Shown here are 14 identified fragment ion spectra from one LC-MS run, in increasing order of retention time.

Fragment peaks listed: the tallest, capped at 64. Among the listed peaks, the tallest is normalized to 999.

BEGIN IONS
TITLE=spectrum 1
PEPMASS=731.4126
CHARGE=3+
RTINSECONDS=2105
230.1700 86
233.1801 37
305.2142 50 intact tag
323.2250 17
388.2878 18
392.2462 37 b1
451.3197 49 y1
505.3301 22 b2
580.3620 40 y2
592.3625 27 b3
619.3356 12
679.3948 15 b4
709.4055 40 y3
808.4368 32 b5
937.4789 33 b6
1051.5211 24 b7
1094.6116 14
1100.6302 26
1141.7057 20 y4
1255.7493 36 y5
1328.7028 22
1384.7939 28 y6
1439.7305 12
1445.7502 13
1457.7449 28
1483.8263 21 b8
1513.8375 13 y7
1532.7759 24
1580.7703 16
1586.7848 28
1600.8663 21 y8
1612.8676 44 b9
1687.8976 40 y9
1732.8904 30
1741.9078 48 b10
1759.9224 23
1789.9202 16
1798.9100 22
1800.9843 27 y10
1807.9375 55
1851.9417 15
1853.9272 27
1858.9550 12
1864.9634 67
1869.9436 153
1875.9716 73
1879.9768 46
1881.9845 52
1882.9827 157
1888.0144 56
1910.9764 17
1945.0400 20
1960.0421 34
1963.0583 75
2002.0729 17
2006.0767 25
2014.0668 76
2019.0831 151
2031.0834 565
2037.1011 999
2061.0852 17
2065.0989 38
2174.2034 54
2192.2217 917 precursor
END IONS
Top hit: (tmtpro)-SLSSEENK(tmtpro)EEK(tmtpro), probability 90%
Intensity explained: 33%; Bond coverage: 10 of 10; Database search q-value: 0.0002; From protein: Steroid receptor RNA activator 1 (Sra1, Q6QGW5); Location: 192-202

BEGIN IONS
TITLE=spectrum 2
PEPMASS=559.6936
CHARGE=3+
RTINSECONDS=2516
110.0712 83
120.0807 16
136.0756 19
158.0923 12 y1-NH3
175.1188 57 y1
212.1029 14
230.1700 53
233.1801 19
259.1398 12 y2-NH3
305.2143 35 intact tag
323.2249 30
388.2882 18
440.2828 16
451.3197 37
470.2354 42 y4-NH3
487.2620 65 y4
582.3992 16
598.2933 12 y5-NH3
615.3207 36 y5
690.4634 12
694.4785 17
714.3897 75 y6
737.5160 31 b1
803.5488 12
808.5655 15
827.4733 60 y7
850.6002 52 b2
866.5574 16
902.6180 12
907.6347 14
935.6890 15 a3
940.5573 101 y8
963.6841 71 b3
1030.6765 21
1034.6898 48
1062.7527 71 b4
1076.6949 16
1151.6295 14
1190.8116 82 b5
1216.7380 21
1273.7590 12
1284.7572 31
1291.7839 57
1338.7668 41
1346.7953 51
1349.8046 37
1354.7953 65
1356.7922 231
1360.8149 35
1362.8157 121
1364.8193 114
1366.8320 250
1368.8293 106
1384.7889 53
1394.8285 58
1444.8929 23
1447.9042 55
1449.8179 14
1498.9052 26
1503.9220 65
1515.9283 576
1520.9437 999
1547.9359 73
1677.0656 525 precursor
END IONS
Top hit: (tmtpro)-K(tmtpro)LIVQPNTR, probability 99%
Intensity explained: 27%; Bond coverage: 6 of 8; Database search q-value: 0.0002

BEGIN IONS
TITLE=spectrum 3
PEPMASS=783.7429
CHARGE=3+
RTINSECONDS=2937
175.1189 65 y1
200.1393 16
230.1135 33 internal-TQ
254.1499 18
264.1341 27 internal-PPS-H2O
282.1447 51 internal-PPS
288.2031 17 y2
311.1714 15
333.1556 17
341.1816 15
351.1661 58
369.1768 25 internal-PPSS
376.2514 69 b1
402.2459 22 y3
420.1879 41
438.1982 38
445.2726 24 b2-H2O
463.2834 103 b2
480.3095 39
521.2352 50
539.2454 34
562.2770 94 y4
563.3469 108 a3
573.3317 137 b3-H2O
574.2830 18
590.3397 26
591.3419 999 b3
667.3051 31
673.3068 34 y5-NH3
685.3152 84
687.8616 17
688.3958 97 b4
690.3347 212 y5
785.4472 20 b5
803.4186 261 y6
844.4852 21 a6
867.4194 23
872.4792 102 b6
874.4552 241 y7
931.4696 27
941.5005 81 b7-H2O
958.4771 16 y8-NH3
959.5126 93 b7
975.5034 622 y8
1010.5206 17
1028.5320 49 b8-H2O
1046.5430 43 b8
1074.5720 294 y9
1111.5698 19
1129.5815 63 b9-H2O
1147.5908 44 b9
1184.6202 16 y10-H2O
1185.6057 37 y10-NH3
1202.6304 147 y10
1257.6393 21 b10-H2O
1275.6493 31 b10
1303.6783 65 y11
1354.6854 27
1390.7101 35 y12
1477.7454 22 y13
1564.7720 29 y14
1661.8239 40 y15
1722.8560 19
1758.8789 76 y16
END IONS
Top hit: (tmtpro)-ASQPPSSSTQVTAIQC(cam)NIR, probability 99%
Intensity explained: 88%; Bond coverage: 18 of 18; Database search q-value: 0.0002; From protein: Peroxisomal trans-2-enoyl-CoA reductase (Pecr, Q9WVK3); Location: 64-82

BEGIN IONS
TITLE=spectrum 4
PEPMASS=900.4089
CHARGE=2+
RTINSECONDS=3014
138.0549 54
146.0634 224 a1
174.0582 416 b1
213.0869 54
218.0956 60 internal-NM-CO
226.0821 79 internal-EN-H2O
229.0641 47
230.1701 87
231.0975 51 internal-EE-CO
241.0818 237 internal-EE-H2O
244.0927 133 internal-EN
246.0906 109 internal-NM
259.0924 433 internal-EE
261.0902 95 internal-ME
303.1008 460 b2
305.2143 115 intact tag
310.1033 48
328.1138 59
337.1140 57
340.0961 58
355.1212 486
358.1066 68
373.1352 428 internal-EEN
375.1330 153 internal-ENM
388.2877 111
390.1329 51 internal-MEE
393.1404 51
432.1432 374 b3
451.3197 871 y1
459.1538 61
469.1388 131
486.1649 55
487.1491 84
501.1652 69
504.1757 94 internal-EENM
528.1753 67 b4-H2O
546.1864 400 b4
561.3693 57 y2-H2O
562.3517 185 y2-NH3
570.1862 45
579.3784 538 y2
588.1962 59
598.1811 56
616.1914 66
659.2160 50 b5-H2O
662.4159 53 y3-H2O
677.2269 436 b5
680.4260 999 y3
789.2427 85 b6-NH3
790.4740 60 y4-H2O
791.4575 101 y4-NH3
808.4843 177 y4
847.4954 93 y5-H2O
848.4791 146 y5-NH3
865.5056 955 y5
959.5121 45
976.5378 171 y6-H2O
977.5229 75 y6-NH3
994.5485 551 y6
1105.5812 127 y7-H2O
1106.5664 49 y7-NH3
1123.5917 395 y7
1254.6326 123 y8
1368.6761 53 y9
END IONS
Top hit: (ac)-MEENMEEGQTQK(tmtpro), probability 99%
Intensity explained: 85%; Bond coverage: 11 of 11; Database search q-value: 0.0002; From protein: Neuronal membrane glycoprotein M6-a (Gpm6a, Q812E9); Location: 1-12

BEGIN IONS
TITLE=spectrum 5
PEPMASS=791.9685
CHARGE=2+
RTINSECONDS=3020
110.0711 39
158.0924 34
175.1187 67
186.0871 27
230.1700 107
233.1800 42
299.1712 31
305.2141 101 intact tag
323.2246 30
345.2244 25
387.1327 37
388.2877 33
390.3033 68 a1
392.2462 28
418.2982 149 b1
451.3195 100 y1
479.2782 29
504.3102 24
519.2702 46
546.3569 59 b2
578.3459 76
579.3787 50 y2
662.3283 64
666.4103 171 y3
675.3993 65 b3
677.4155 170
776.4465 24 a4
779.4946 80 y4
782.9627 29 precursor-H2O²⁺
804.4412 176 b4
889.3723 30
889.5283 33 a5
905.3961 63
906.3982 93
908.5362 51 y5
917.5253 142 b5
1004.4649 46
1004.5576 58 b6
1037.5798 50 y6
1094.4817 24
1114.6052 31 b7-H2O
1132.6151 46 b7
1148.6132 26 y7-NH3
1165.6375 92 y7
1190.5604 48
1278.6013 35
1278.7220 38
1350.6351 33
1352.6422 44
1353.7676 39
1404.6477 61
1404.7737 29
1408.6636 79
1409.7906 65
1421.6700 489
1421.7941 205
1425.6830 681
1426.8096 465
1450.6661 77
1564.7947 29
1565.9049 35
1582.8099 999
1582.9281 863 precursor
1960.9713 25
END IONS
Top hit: (tmtpro)-IQEEISQK(tmtpro), probability 99%
Intensity explained: 35%; Bond coverage: 7 of 7; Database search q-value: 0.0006; From protein: Palmdelphin (Palmd, Q4KM62); Location: 20-27

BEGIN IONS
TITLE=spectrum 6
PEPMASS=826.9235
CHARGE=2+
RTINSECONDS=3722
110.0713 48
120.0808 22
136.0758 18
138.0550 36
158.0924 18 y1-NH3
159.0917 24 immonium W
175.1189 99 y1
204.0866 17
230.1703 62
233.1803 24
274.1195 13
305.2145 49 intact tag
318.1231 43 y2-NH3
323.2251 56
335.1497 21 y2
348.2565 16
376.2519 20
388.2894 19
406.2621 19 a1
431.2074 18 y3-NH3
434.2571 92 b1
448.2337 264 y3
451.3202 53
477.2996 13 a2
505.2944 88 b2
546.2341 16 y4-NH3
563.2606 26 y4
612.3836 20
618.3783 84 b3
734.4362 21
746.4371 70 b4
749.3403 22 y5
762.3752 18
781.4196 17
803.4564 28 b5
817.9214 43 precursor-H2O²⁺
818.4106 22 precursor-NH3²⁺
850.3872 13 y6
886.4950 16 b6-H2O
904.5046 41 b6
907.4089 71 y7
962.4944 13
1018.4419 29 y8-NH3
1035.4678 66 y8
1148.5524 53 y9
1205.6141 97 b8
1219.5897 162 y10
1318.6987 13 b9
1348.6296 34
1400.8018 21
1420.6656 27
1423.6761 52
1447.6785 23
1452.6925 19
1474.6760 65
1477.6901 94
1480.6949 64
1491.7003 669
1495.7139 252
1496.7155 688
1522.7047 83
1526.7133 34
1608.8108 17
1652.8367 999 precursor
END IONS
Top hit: (tmtpro)-EAIQGTWDLC(cam)R, probability 99%
Intensity explained: 50%; Bond coverage: 10 of 10; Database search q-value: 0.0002; From protein: Hermansky-Pudlak syndrome 5 protein homolog (Saa4, Q7TMC3); Location: 727-737

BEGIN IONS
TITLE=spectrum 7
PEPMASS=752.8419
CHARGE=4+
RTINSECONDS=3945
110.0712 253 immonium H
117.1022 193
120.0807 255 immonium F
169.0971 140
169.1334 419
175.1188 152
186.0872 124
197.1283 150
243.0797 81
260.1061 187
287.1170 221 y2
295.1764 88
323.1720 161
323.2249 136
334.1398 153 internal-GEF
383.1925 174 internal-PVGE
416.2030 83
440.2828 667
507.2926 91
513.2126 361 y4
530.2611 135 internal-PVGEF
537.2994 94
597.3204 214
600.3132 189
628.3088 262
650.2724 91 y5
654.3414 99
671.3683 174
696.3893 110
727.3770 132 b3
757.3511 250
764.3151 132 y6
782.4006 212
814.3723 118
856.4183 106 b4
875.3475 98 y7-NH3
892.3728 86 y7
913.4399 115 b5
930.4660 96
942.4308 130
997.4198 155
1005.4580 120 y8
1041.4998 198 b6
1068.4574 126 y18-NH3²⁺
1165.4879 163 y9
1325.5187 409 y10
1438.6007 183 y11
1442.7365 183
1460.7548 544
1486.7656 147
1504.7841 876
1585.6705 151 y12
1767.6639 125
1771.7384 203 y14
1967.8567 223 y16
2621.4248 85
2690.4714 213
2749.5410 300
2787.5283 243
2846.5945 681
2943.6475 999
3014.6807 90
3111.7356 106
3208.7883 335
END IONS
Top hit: (tmtpro)-VC(cam)YEGQPVGEFIC(cam)C(cam)LQNHPEHM, probability 99%
Intensity explained: 30%; Bond coverage: 15 of 21; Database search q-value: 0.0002; From protein: Glycerol-3-phosphate dehydrogenase [NAD(+)], cytoplasmic (Gpd1, O35077); Location: 328-349

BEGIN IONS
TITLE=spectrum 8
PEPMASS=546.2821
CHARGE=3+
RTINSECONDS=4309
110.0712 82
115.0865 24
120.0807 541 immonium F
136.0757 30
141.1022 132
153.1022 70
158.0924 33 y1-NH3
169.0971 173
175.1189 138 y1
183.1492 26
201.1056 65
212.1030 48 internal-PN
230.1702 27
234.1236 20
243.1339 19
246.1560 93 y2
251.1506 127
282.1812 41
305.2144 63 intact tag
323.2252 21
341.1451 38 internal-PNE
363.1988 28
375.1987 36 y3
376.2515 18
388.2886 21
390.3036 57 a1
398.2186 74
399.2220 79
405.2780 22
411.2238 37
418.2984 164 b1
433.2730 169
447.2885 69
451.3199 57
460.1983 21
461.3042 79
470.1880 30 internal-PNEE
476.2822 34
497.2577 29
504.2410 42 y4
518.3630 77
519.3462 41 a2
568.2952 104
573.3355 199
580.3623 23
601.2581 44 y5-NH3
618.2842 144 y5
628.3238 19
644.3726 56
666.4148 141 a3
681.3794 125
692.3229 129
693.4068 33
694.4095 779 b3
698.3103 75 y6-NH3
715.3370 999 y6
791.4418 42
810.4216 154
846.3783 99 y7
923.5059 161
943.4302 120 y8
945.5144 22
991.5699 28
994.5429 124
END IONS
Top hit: (tmtpro)-IEFPMPNEEAR, probability 99%
Intensity explained: 56%; Bond coverage: 9 of 10; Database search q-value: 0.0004; From protein: 26S proteasome regulatory subunit 6A (Psmc3, Q63569); Location: 352-362

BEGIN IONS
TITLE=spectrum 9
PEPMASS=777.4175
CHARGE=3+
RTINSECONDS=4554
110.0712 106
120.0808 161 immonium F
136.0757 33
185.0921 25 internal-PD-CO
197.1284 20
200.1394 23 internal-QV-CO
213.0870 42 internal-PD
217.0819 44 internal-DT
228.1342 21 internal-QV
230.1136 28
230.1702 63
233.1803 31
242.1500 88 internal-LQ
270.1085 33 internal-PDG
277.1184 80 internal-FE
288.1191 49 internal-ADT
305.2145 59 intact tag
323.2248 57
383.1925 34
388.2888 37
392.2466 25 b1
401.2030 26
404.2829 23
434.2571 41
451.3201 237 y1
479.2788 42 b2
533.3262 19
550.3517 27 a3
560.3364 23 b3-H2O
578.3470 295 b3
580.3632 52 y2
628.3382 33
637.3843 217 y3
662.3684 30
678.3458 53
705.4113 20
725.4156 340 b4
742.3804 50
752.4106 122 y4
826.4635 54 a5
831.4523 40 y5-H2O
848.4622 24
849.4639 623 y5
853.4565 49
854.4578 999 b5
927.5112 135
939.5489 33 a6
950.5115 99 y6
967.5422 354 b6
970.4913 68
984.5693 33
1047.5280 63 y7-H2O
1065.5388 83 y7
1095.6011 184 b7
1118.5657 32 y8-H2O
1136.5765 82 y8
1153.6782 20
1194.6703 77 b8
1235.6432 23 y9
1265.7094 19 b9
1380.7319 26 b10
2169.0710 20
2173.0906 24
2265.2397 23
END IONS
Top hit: (tmtpro)-SSVFELQVADTPDGEK(tmtpro), probability 99%
Intensity explained: 81%; Bond coverage: 15 of 15; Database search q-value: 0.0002; From protein: Protocadherin 7 (Pcdh7, A0A8I6AB03); Location: 241-256

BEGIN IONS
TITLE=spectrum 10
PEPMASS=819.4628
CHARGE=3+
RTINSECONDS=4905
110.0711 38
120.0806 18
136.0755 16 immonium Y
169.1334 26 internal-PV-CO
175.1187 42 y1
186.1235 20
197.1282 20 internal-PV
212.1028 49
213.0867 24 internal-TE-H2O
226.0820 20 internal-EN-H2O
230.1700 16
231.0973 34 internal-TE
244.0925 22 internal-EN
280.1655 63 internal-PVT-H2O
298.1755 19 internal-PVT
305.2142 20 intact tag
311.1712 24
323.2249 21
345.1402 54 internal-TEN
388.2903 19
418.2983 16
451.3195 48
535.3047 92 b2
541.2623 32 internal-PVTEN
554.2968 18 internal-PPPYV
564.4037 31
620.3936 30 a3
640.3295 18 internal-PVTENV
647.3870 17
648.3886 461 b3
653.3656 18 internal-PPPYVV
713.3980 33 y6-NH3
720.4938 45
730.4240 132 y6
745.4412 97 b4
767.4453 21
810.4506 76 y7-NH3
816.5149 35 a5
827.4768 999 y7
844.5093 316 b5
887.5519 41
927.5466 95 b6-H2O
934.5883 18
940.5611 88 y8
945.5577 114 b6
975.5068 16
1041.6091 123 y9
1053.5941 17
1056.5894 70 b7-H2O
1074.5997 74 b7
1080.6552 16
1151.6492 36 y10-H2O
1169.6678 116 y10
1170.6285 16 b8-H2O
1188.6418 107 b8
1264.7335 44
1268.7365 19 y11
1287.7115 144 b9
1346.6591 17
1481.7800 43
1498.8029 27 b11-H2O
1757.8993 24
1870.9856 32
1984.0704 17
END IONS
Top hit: (tmtpro)-TELPVTENVQTIPPPYVVR, probability 99%
Intensity explained: 85%; Bond coverage: 13 of 18; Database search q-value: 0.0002

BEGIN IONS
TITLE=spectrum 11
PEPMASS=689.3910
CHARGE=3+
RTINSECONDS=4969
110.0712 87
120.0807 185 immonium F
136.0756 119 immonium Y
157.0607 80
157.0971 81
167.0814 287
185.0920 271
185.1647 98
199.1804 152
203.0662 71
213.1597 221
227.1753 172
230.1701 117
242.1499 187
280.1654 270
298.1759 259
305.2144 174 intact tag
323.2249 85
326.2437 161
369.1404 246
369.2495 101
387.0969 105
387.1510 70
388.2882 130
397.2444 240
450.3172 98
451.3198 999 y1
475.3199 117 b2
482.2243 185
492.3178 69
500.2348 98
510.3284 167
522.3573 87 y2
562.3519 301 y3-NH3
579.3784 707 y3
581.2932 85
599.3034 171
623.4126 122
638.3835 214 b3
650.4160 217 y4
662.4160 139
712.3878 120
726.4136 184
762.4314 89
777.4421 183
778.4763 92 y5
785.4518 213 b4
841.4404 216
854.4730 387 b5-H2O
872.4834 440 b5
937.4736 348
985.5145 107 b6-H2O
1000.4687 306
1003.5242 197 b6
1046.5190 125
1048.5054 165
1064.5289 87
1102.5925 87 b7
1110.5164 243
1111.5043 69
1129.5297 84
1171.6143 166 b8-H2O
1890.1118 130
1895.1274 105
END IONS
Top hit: (tmtpro)-GIYFSMVSVQAGAK(tmtpro), probability 99%
Intensity explained: 40%; Bond coverage: 11 of 13; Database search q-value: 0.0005

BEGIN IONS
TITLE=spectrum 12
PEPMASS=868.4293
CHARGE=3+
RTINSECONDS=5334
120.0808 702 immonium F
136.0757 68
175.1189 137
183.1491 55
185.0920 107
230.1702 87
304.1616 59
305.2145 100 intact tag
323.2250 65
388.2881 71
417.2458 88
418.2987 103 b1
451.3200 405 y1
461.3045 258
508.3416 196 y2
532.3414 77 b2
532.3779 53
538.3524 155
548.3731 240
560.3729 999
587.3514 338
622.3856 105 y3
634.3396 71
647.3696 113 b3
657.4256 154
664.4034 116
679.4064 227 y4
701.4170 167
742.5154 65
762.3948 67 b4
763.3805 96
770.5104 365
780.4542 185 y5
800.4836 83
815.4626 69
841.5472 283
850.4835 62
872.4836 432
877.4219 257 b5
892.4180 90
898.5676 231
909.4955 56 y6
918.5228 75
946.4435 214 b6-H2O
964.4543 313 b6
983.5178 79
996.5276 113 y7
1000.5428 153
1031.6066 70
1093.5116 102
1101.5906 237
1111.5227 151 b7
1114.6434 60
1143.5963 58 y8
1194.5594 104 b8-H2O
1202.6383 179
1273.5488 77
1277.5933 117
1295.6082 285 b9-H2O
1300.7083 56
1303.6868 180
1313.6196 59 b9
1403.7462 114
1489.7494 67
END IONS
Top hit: (tmtpro)-INDDDSFTTFFSETGNGK(tmtpro), probability 99%
Intensity explained: 37%; Bond coverage: 16 of 17; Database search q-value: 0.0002
Probable co-eluting peptide: (tmtpro)-GVVPLAGTDGETTTQGLDGLLER, charge 3, m/z 868.47; its peaks: y1 175.1189, y2 304.1616, y3 417.2458, b2 461.3045, b3 560.3729, y5 587.3514, b4 657.4256, b5 770.5104, y7 815.4626, b6 841.5472, y8 872.4836, b7 898.5676, y9 1000.5428, y10 1101.5906, b9 1114.6434, y11 1202.6383, b11 1300.7083, y12 1303.6868, y14 1489.7494

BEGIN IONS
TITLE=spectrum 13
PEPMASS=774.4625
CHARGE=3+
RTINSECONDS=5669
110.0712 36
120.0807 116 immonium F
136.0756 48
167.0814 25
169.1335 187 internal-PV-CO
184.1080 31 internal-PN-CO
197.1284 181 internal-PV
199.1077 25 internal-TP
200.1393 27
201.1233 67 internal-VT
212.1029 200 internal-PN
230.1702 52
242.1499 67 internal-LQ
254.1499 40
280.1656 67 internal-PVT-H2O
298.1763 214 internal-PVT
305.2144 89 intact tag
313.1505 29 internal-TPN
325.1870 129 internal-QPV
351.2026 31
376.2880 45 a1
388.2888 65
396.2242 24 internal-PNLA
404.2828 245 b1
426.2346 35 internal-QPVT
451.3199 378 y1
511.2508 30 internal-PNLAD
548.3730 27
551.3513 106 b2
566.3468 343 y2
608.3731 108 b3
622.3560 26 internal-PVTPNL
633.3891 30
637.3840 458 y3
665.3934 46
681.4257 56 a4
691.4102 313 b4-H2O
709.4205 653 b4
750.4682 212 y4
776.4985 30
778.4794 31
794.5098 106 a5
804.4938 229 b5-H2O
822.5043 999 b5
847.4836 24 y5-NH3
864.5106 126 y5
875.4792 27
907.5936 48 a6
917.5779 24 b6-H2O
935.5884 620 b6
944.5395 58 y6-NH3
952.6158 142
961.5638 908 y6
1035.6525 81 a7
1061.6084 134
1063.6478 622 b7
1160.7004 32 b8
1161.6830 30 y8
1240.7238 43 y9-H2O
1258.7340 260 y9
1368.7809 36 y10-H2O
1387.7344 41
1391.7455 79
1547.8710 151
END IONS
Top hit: (tmtpro)-VFGTLLQPVTPNLADK(tmtpro), probability 99%
Intensity explained: 89%; Bond coverage: 14 of 15; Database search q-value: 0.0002; From protein: Methionine--tRNA ligase, mitochondrial (Mars2, D4A9V7); Location: 512-527

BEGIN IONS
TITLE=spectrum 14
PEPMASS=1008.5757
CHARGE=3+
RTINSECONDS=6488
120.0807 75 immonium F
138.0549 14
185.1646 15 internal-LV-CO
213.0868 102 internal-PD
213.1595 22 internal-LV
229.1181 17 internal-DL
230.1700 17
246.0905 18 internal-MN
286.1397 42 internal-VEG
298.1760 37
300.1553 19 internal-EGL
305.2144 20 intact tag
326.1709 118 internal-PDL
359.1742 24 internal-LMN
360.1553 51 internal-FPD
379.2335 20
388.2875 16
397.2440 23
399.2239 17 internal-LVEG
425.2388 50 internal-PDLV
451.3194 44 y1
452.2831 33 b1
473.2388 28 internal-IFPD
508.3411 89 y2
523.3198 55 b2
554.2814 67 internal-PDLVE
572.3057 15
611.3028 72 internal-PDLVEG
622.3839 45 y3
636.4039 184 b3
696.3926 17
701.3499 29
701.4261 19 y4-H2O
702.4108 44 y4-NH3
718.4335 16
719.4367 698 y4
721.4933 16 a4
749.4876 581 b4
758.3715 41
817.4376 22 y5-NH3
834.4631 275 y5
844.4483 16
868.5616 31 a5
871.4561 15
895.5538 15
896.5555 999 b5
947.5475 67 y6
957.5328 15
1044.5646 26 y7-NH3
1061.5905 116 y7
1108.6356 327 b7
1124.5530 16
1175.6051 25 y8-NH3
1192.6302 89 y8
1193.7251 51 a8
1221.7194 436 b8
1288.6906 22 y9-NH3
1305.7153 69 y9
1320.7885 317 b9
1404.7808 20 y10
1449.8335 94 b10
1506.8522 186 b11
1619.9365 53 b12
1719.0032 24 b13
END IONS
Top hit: (tmtpro)-FALIFPDLVEGLVLMNIDPNGK(tmtpro), probability 99%
Intensity explained: 95%; Bond coverage: 20 of 21; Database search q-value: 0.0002; From protein: Protein NDRG4 (Ndrg4, Q9Z2L9); Location: 123-144

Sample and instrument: The sample was prepared from Rattus norvegicus. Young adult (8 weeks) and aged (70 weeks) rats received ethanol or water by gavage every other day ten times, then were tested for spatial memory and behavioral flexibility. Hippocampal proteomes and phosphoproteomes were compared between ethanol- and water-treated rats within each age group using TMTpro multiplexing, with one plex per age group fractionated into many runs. Sample details: material: hippocampus; time: young adult (8 weeks old at start); tmt mix: ethanol gavage and water gavage rats; fraction: 22. The peptides result from digestion with trypsin. MS used: Q Exactive HF.